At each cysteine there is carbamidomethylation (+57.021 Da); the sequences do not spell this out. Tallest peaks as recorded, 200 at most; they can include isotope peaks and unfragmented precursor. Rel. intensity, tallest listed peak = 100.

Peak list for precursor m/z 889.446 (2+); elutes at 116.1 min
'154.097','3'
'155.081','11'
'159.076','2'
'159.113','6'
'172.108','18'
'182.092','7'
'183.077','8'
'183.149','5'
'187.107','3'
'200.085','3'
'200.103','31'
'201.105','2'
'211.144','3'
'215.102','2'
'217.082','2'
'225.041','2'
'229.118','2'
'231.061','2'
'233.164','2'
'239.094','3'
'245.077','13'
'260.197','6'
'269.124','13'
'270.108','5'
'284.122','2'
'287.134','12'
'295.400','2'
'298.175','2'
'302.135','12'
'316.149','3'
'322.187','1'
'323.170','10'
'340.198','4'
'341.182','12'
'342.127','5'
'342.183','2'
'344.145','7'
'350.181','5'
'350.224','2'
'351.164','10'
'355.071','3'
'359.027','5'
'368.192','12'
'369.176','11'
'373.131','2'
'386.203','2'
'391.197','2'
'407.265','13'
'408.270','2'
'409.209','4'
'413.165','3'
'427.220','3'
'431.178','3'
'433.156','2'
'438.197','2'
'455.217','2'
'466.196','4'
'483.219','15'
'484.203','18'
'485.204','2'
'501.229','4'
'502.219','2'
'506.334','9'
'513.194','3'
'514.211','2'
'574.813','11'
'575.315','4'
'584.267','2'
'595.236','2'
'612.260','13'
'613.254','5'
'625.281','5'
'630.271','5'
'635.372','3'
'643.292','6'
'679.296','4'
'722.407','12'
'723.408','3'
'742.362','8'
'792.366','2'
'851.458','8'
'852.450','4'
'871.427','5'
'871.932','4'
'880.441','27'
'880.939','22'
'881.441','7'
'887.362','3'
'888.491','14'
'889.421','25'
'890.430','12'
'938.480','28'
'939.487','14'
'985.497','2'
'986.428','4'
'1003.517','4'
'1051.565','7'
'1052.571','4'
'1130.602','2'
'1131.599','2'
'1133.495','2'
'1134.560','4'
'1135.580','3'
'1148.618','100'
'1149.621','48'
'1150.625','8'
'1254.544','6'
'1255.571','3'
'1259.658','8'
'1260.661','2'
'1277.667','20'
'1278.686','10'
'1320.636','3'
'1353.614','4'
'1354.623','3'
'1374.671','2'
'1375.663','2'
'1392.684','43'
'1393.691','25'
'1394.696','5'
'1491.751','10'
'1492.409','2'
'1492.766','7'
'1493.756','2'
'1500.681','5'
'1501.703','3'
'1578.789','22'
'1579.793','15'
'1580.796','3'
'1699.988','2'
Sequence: QASVDEPISESEVFIK (0.99)
Molecular formula: C78H124N18O29
Backbone bonds with an ion: 12 of 15
Source protein: Flavin-dependent thymidylate synthase (thyX, O66883)
Position in protein: 217-232
Order taken from the database: Q1-A2, S9-E10, I15-K16
Fragment annotation: 159.076 (internal AS), 159.113 (internal SV-CO), 172.108 (a2), 182.092 (b2-H2O), 183.077 (b2-NH3), 183.149 (internal PI-CO), 187.107 (internal SV), 200.103 (b2), 201.105 (b2 M+1), 211.144 (internal PI), 215.102 (internal VD), 217.082 (internal SE), 229.118 (internal EV), 245.077 (internal DE), 260.197 (y2), 269.124 (b3-H2O), 270.108 (b3-NH3), 284.122 (internal SVD-H2O), 287.134 (b3), 298.175 (internal PIS), 302.135 (internal SVD), 316.149 (internal SEV), 342.127 (internal DEP), 344.145 (internal VDE), 368.192 (b4-H2O), 369.176 (b4-NH3), 386.203 (b4), 407.265 (y3), 408.270 (y3 M+1), 427.220 (internal EPIS), 431.178 (internal SVDE), 433.156 (internal SESE), 483.219 (b5-H2O), 484.203 (b5-NH3), 485.204 (b5-NH3 M+1), 501.229 (b5), 506.334 (y4), 574.813 (y10²⁺), 575.315 (y10²⁺ M+1), 612.260 (b6-H2O), 630.271 (b6), 635.372 (y5), 643.292 (internal PISESE), 722.407 (y6), 723.408 (y6 M+1), 880.441 (p-H2O²⁺), 880.939 (p-H2O²⁺ M+1), 881.441 (p-H2O²⁺ M+2), 938.480 (y8), 939.487 (y8 M+1), 1051.565 (y9), 1052.571 (y9 M+1), 1130.602 (y10-H2O), 1131.599 (y10-NH3), 1148.618 (y10), 1149.621 (y10 M+1), 1150.625 (y10 M+2), 1254.544 (b12-H2O), 1259.658 (y11-H2O), 1260.661 (y11-H2O M+1), 1277.667 (y11), 1353.614 (b13-H2O), 1354.623 (b13-H2O M+1), 1374.671 (y12-H2O), 1375.663 (y12-NH3), 1392.684 (y12), 1393.691 (y12 M+1), 1394.696 (y12 M+2), 1491.751 (y13), 1492.766 (y13 M+1), 1500.681 (b14-H2O), 1578.789 (y14), 1579.793 (y14 M+1), 1580.796 (y14 M+2)

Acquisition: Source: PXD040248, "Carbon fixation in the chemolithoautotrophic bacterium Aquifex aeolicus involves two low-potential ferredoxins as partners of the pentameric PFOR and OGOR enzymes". organism=Aquifex aeolicus. Recorded for this sample: strain: VF5; material: cells; medium: SME mineral medium with thiosulfate under H2/CO2; time: late exponential phase; extract: total protein extract (5% SDS), S-Trap digestion. Enzyme: trypsin. The mass spectrometer used was Q Exactive, with HCD as the fragmentation method.